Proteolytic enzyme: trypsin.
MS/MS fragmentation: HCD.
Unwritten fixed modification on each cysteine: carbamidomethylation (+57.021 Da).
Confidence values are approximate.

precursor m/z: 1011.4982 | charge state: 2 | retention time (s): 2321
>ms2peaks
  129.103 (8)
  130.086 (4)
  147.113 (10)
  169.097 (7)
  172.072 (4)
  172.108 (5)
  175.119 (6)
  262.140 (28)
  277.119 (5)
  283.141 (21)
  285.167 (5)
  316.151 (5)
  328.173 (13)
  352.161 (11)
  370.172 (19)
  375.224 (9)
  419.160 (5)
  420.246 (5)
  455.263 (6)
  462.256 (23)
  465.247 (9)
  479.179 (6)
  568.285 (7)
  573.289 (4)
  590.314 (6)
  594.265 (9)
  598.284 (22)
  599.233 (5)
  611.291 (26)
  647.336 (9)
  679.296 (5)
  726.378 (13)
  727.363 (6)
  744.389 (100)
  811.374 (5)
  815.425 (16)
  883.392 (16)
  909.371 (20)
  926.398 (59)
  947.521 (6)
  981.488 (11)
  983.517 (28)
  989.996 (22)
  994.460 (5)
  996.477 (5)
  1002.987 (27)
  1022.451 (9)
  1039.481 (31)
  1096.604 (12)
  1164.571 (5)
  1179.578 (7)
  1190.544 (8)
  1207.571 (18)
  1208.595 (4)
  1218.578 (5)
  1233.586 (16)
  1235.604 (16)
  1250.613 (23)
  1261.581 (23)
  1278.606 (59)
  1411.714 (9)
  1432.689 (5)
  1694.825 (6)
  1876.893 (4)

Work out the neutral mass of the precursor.
2020.982 Da, the result of (m/z minus 1.00728) times 2.

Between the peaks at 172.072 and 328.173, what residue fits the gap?
The gap equals 156.101 and corresponds to arginine (R), which has a residue mass of 156.101.

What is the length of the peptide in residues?
19 amino acid residues.

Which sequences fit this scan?
- (+43.01)-QRPADAEDLPAAPGQSIDK (confidence 99%)

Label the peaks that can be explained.
147.11 is y1; 262.14 is y2; 375.22 is y3; 462.26 is y4; 590.31 is y5; 647.34 is y6; 744.39 is y7; 815.43 is y8; 983.52 is y10; 1096.60 is y11; 1411.71 is y14; 1694.83 is y17; 172.07 is b1; 328.17 is b2; 611.29 is b5; 811.37 is b7; 926.40 is b8; 1039.48 is b9; 1207.57 is b11; 1278.61 is b12; 1432.69 is b14; 129.10 is y1-H2O; 130.09 is y1-NH3; 573.29 is y5-NH3; 726.38 is y7-H2O; 727.36 is y7-NH3; 594.27 is b5-NH3; 909.37 is b8-NH3; 1022.45 is b9-NH3; 1190.54 is b11-NH3; 1261.58 is b12-NH3; 1179.58 is a11; 1250.61 is a12; 1002.99 is parent-NH3^2; 169.10 is internal PA; 283.14 is internal PGQ; 316.15 is internal SID; 370.17 is internal PGQS; 598.28 is internal PGQSID; 599.23 is internal PADAED

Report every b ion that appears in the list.
b1, b2, b5, b7, b8, b9, b11, b12 and b14.

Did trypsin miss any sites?
Count: 0.

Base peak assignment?
The peak at m/z 744.389 belongs to y7, i.e. the last 7 residues (PGQSIDK), charge 1+.